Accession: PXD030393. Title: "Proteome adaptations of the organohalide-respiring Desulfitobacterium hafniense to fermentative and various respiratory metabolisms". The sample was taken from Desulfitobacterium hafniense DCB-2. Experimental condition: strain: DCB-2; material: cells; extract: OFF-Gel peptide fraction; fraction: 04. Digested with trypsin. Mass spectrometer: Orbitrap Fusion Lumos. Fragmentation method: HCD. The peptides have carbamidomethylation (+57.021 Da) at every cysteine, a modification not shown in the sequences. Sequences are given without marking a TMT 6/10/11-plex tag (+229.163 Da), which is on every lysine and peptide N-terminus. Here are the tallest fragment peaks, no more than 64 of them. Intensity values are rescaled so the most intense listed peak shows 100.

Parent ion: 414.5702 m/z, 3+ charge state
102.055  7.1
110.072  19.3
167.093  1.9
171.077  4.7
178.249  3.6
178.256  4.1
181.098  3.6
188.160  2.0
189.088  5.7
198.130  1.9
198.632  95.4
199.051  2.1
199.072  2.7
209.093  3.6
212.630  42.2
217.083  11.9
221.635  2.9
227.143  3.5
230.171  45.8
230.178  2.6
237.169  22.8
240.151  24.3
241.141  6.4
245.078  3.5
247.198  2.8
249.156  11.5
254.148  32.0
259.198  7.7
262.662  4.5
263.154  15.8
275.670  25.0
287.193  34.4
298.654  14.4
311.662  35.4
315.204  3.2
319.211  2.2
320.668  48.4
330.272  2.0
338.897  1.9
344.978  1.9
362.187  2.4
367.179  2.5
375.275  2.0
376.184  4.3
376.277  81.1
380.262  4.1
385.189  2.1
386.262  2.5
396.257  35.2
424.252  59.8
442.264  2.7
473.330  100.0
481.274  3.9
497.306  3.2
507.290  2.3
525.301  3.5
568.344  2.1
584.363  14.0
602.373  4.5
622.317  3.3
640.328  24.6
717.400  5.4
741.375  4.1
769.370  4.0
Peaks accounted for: 102.055 = immonium E, 110.072 = immonium H, 189.088 = internal-TD-CO, 199.072 = internal-TD-H2O, 212.630 = b2²⁺, 217.083 = internal-TD, 230.171 = tag ion, 237.169 = y2²⁺, 245.078 = internal-DE, 254.148 = b3-H2O²⁺, 259.198 = a1, 263.154 = b3²⁺, 287.193 = b1, 311.662 = b4-H2O²⁺, 320.668 = b4²⁺, 376.184 = b5-H2O²⁺, 376.277 = y1, 385.189 = b5²⁺, 396.257 = a2, 424.252 = b2, 473.330 = y2, 497.306 = a3, 507.290 = b3-H2O, 525.301 = b3, 584.363 = y3-H2O, 602.373 = y3, 622.317 = b4-H2O, 640.328 = b4, 717.400 = y4, 741.375 = a5, 769.370 = b5
Candidates:
  GHTDEPK | 0.99
Formula: C48[13C]8H90N12[15N]2O17
Precursor error: +5.6 ppm
Bond coverage: 6 of 6
Precursor neutral mass: 1240.689 Da
Stretches of unproven order: none